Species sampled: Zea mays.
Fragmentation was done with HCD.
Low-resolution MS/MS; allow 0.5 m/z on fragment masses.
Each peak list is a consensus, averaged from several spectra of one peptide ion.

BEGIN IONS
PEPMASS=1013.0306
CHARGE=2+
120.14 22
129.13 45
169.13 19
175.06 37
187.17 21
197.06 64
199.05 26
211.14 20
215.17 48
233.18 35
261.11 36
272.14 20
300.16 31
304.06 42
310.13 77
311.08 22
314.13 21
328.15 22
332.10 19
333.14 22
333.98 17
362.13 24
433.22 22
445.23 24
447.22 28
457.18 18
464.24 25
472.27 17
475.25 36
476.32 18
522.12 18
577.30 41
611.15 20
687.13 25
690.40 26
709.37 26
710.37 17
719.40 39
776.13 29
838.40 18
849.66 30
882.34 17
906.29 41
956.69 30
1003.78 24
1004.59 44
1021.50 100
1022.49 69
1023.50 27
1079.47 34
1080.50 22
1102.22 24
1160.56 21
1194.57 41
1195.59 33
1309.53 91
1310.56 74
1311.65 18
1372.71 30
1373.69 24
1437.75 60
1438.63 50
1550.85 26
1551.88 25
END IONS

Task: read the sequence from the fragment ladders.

The precursor at m/z 1013.0306 with charge 2+ has a neutral mass of 2024.047 Da.

y ions: C-terminus first, starting mass water plus a proton (19.018):
y1 175.06: +156.04 = R
y2 304.06: +129.00 = E
y3 433.22: +129.16 = E
y5 709.37: +276.15 = possibly E + F, or E + M(+15.99), or L/I + Y
y6 838.40: +129.03 = E
y8 1079.47: +241.07 = possibly K/Q + L/I
y9 1194.57: +115.10 = D
y10 1309.53: +114.96 = D
y11 1437.75: +128.22 = K/Q
y12 1550.85: +113.10 = L/I
The whole peptide (MH+) lies 474.20 above the last y ion, matching a gap that this step does not resolve

b ions in order from the N-terminus, measured from a proton (1.007):
b2 215.17: +214.16 = possibly D + V, or L/I + T
b3 328.15: +112.98 = L/I
b4 475.25: +147.10 = F

From these steps alone: [214.16]LFL(K/Q)DD[241.07]E[276.15]EER. Any L could be I.

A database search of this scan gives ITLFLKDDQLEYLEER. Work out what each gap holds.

IT accounts for the 214.16 gap (calc. 214.132).
QL accounts for the 241.07 gap (calc. 241.143).
YL accounts for the 276.15 gap (calc. 276.147).
The peptide's calculated mass is 2024.047 Da.

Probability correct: 99%
Fragment annotation: 1309.53 [y10] | 310.13 [b3-H2O] | 1310.56 [y10 isotope] | 197.06 [b2-H2O] | 1437.75 [y11] | 1438.63 [y11 isotope] | 215.17 [b2] | 304.06 [y2] | 906.29 [y14(2+)] | 1194.57 [y9] | 719.40 [y11(2+)] | 175.06 [y1] | 475.25 [b4] | 1079.47 [y8] | 1195.59 [y9 isotope] | 300.16 [a3] | 956.69 [y15(2+)] | 849.66 [y13(2+)] | 776.13 [y12(2+)] | 447.22 [a4] | 1550.85 [y12] | 709.37 [y5] | 1551.88 [y12 isotope] | 328.15 [b3] | 433.22 [y3] | 120.14 [immonium F] | 1080.50 [y8 isotope] | 187.17 [a2] | 838.40 [y6] | 457.18 [b4-H2O]